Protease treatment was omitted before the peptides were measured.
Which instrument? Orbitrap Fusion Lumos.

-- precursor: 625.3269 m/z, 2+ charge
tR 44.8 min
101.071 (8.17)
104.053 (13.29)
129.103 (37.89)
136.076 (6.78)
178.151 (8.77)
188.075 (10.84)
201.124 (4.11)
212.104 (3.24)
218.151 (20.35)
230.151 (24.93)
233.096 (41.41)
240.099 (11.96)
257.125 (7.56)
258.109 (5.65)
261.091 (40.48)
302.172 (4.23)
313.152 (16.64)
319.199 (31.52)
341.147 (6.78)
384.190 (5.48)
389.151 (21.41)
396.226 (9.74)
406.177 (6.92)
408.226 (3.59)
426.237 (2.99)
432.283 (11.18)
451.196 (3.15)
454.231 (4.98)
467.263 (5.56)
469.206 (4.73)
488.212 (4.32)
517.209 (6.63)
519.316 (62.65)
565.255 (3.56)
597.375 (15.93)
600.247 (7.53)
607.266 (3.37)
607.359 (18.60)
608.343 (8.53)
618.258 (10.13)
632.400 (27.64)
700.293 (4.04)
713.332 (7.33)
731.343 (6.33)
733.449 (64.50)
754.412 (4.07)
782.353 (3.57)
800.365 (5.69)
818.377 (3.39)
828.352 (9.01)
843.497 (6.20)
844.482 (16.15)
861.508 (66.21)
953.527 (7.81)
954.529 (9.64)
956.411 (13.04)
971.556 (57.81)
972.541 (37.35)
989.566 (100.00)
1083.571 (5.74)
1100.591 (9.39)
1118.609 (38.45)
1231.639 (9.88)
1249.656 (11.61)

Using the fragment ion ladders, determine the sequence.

The precursor, m/z 625.3269 with charge state 2+, has neutral mass 1248.639 Da.

The y ions, taken from the C-terminus, build up from water plus a proton (19.018):
y2 218.151: +199.133 = a gap that may be A + K (this step gives no order)
y3 319.199: +101.048 = T
y4 432.283: +113.084 = L/I
y5 519.316: +87.033 = S
y6 632.400: +113.084 = L/I
y7 733.449: +101.049 = T
y8 861.508: +128.059 = Q
y9 989.566: +128.058 = Q
y10 1118.609: +129.043 = E
How far from the last y ion to MH+? 131.04 = M

b series read N-terminus first; origin at a proton (1.007):
b2 261.091: +260.084 = a gap that may be E + M (this step gives no order)
b3 389.151: +128.060 = Q
b4 517.209: +128.058 = Q
b5 618.258: +101.049 = T
b6 731.343: +113.085 = L/I
b7 818.377: +87.034 = S

That gives MEQQTLSLT[199.133 Da]; these steps do not settle the rest. L = Leu or Ile.

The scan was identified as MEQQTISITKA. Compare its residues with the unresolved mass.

- KA: calculated 199.132, observed 199.133
Whole peptide: calculated 1248.638 Da, measured 1248.639.

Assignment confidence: 99%
Assignments: 101.07 [Imm-Q]; 104.05 [Imm-M]; 201.12 [y2-NH3]; 218.15 [y2]; 230.15 [TK internal]; 233.10 [a2]; 240.10 [EQ-H2O internal]; 257.13 [QQ internal]; 258.11 [EQ internal]; 261.09 [b2]; 302.17 [y3-NH3]; 319.20 [y3]; 389.15 [b3]; 432.28 [y4]; 517.21 [b4]; 519.32 [y5]; 600.25 [b5-H2O]; 618.26 [b5]; 632.40 [y6]; 713.33 [b6-H2O]; 731.34 [b6]; 733.45 [y7]; 800.37 [b7-H2O]; 818.38 [b7]; 843.50 [y8-H2O]; 844.48 [y8-NH3]; 861.51 [y8]; 971.56 [y9-H2O]; 972.54 [y9-NH3]; 989.57 [y9]; 1100.59 [y10-H2O]; 1118.61 [y10]; 1249.66 [precursor]